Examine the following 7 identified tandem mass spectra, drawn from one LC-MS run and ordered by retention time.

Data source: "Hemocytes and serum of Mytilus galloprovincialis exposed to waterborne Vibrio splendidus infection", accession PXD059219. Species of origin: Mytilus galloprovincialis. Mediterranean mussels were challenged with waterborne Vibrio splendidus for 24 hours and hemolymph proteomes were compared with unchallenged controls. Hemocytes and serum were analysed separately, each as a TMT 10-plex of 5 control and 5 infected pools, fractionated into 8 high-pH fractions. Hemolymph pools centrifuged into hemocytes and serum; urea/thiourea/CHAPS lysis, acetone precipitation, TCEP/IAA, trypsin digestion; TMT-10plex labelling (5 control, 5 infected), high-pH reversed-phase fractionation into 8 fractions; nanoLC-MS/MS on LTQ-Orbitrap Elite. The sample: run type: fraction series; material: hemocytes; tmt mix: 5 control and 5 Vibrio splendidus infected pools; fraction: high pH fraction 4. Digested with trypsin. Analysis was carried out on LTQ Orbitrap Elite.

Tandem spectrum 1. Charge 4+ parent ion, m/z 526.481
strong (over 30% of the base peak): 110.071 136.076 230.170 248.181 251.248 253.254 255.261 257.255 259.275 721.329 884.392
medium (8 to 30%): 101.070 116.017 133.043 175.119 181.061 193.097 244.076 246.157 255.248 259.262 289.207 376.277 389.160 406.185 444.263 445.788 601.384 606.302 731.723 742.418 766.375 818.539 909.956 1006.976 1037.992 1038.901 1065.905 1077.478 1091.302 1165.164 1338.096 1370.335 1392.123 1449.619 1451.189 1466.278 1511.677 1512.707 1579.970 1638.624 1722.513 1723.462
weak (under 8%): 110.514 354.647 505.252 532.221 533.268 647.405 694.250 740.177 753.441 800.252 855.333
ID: (+229.16)-QC(+57.02)GYSPC(+57.02)HYDTVC(+57.02)AR
Chance of being right: 99%
Also possible: -
Fragment annotation:
| m/z | ion |
|---|---|
| 110.071 | imm H |
| 136.076 | imm Y |
| 884.392 | y7 |
| 230.170 | intact tag |
| 721.329 | y6 |
| 406.185 | y3 |
| 175.119 | y1 |
| 101.070 | imm Q |
| 606.302 | y5 |
| 133.043 | imm C(cam) |
| 389.160 | y3-NH3 |
| 246.157 | y2 |
| 505.252 | y4 |

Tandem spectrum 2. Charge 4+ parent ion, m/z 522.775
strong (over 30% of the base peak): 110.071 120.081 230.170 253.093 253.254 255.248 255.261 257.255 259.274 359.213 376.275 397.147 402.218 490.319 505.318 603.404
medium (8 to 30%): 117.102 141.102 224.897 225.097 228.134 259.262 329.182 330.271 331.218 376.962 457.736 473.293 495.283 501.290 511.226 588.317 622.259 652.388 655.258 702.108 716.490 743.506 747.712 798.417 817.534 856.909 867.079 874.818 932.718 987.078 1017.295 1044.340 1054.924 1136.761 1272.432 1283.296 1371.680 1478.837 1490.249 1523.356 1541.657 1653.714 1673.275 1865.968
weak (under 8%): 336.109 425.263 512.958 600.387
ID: HDSGPQVDK(+229.16)DQFEK(+229.16)
Chance of being right: 85%
Also possible: -
Fragment annotation:
| m/z | ion |
|---|---|
| 397.147 | b4 |
| 230.170 | intact tag |
| 110.071 | imm H |
| 376.275 | y1 |
| 505.318 | y2 |
| 120.081 | imm F |
| 253.093 | b2 |
| 622.259 | b6 |
| 652.388 | y3 |
| 588.317 | internal DK(+229.16)D |
| 856.909 | b13²⁺ |
| 225.097 | a2 |

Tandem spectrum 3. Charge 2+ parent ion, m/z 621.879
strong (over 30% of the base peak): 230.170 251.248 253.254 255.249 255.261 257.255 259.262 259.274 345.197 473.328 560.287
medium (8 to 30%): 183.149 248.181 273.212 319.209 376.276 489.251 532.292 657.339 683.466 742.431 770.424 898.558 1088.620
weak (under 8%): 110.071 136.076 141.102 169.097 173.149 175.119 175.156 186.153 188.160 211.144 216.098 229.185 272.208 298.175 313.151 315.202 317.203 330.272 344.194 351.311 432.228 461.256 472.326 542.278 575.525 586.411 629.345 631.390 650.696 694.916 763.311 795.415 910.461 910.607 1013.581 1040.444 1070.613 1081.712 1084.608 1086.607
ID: (+229.16)-N(+0.98)SGAPIPK(+229.16)
Chance of being right: 99%
Also possible: -
Fragment annotation:
| m/z | ion |
|---|---|
| 473.328 | y2 |
| 345.197 | b1 |
| 230.170 | intact tag |
| 560.287 | b4 |
| 532.292 | a4 |
| 770.424 | b6 |
| 742.431 | a6 |
| 898.558 | y7 |
| 657.339 | b5 |
| 683.466 | y4 |
| 376.276 | y1 |
| 489.251 | b3 |
| 432.228 | b2 |
| 317.203 | a1 |
| 313.151 | internal SGAP |
| 461.256 | a3 |
| 629.345 | a5 |
| 542.278 | b4-H2O |
| 216.098 | internal SGA |
| 586.411 | y3 |

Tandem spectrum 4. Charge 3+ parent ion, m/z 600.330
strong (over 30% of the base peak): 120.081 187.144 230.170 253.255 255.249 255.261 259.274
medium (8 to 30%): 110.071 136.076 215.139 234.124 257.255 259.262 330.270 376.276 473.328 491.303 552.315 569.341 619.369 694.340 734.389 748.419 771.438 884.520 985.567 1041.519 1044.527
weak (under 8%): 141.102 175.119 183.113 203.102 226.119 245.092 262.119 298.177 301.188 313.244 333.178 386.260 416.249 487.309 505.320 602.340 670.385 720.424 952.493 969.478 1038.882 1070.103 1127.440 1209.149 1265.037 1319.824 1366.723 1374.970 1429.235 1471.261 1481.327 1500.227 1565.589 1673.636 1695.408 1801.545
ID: NFK(+229.16)EVAFDQDK(+229.16)
Chance of being right: 90%
Also possible: -
Fragment annotation:
| m/z | ion |
|---|---|
| 230.170 | intact tag |
| 120.081 | imm F |
| 376.276 | y1 |
| 234.124 | a2 |
| 491.303 | y2 |
| 748.419 | b4 |
| 734.389 | y4 |
| 262.119 | b2 |
| 720.424 | a4 |
| 952.493 | y6 |
| 245.092 | b2-NH3 |
| 301.188 | b3-H2O²⁺ |

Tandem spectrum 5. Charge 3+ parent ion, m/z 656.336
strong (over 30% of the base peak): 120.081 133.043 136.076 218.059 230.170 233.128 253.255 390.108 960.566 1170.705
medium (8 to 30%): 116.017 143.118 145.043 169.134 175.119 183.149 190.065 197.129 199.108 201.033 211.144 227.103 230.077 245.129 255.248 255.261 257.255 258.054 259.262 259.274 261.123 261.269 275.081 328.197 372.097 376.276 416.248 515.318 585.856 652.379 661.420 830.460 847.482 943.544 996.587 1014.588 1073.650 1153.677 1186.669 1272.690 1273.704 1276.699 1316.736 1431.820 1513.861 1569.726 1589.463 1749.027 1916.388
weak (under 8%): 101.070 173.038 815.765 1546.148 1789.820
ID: C(+57.02)GGDFPYPIIADK(+229.16)ER
Chance of being right: 99%
Also possible: -
Fragment annotation:
| m/z | ion |
|---|---|
| 1170.705 | y8 |
| 120.081 | imm F |
| 136.076 | imm Y |
| 233.128 | internal PY-CO |
| 133.043 | a1 |
| 218.059 | b2 |
| 390.108 | b4 |
| 960.566 | y6 |
| 230.170 | intact tag |
| 1073.650 | y7 |
| 175.119 | y1 |
| 183.149 | internal PI-CO |
| 275.081 | b3 |
| 1153.677 | y8-NH3 |
| 261.123 | internal PY |
| 190.065 | a2 |
| 847.482 | y5 |
| 211.144 | internal PI |
| 661.420 | y3 |
| 230.077 | internal GGD |
| 1316.736 | y9-NH3 |
| 585.856 | y8²⁺ |
| 830.460 | y5-NH3 |
| 943.544 | y6-NH3 |
| 245.129 | internal FP |
| 372.097 | b4-H2O |

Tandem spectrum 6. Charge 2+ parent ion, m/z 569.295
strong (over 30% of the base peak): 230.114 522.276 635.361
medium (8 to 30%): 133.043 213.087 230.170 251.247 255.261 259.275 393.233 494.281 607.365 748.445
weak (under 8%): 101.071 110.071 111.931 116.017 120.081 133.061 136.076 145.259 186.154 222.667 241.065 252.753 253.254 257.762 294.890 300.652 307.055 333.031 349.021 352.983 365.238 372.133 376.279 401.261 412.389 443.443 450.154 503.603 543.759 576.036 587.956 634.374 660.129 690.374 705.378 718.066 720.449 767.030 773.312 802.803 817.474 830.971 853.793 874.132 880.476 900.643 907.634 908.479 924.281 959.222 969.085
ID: (+229.16)-YEILC(+57.02)PN
Chance of being right: 98%
Also possible: -
Fragment annotation:
| m/z | ion |
|---|---|
| 522.276 | b2 |
| 635.361 | b3 |
| 230.114 | y2 |
| 607.365 | a3 |
| 230.170 | intact tag |
| 494.281 | a2 |
| 133.043 | imm C(cam) |
| 393.233 | b1 |
| 748.445 | b4 |
| 213.087 | y2-NH3 |
| 365.238 | a1 |
| 133.061 | y1 |
| 908.479 | b5 |
| 720.449 | a4 |
| 880.476 | a5 |
| 372.133 | y3-H2O |
| 136.076 | imm Y |

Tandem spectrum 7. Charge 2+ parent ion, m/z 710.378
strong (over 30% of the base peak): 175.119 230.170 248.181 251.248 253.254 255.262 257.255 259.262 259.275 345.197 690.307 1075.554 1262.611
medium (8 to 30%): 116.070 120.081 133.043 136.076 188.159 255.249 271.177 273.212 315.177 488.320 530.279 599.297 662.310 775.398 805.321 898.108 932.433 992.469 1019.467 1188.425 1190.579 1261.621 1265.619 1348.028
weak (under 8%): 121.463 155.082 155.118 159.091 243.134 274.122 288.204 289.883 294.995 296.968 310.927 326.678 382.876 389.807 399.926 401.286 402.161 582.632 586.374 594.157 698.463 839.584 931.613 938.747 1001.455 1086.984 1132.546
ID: (+229.16)-N(+0.98)GQC(+57.02)IESLLR
Chance of being right: 99%
Also possible: -
Fragment annotation:
| m/z | ion |
|---|---|
| 1075.554 | y9 |
| 345.197 | b1 |
| 175.119 | y1 |
| 230.170 | intact tag |
| 690.307 | b4 |
| 530.279 | b3 |
| 1019.467 | b7 |
| 488.320 | y4 |
| 662.310 | a4 |
| 271.177 | y2-NH3 |
| 133.043 | imm C(cam) |
| 932.433 | b6 |
| 288.204 | y2 |
| 1001.455 | b7-H2O |
| 1132.546 | b8 |
| 401.286 | y3 |